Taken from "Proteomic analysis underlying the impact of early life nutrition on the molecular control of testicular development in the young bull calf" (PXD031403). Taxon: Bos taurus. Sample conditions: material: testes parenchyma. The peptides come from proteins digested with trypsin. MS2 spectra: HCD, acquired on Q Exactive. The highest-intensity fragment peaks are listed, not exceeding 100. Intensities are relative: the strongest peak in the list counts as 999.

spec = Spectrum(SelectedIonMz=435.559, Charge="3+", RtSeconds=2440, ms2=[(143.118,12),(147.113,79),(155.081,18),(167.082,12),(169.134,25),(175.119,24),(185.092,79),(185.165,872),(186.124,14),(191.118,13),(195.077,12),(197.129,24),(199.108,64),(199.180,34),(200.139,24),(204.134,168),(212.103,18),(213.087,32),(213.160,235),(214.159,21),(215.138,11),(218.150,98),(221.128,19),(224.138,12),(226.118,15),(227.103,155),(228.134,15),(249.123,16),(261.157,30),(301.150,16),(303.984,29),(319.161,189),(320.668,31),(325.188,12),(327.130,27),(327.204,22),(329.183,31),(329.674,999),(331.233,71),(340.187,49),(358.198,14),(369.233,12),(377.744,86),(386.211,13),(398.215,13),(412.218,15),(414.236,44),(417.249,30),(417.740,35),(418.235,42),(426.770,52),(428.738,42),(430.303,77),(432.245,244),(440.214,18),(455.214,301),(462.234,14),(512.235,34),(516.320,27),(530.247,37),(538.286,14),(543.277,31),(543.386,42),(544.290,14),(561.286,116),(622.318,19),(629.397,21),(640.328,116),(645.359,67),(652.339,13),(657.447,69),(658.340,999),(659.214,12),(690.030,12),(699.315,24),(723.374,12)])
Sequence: EAFTPVVYHNK
P(correct): 0.90
Competing matches: none in contention
Calculated mass: 1303.6561 Da; From protein: Dedicator of cytokinesis 6 (DOCK6, A0AAA9TL16); Taxon: Bos taurus; Order taken from the database: E1-T4, P5-V7
Peak annotations: {"y1+": 147.113, "y2+": 261.157, "y3+": 398.215, "y7++": 428.738, "y9-NH3++": 544.290, "y4+": 561.286}
Looks chimeric with: DPNIVIAK [z=2] - b2+ 213.087, y2+ 218.150, b3+ 327.130, y3+ 331.233, y4+ 430.303, b4+ 440.214, y5+ 543.386